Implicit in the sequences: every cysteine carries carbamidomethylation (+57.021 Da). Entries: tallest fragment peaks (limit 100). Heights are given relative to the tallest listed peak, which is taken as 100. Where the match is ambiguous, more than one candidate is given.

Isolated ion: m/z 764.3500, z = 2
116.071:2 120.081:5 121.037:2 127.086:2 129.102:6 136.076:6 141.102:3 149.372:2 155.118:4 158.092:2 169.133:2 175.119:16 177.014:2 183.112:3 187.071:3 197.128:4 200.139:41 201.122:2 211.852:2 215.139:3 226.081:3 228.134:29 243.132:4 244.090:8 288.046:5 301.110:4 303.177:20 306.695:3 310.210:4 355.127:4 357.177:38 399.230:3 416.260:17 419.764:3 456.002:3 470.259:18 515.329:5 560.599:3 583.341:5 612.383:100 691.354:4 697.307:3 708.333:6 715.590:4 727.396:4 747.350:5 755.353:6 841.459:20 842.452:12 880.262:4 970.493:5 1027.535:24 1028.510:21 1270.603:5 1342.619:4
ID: QENEGENDPVLQR
Posterior probability: 90%
PTMs: none | Calculated mass: 1526.6961 Da | Error: -7.0 ppm | Bonds covered: 8 of 12 | Source protein: Microtubule-associated protein RP/EB family member 1 (MAPRE1, Q15691) | Position in protein: 229-241 | Order not fixed by the main ion series: Q1-E2, N3-G5, N7-D8
Assigned peaks:
y1-NH3: 158.09
int PV-CO: 169.13
y1: 175.12
int EG: 187.07
int PV: 197.13
int EN-H2O: 226.08
int EN: 244.09
y2: 303.18
int PVL: 310.21
b3-NH3: 355.13
y3-NH3: 399.23
y3: 416.26
y4: 515.33
y5: 612.38
precursor-H2O^2: 755.35
y7: 841.46
y8: 970.49
y11: 1270.60

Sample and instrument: This one is from Homo sapiens. MS2 fragmentation method: HCD.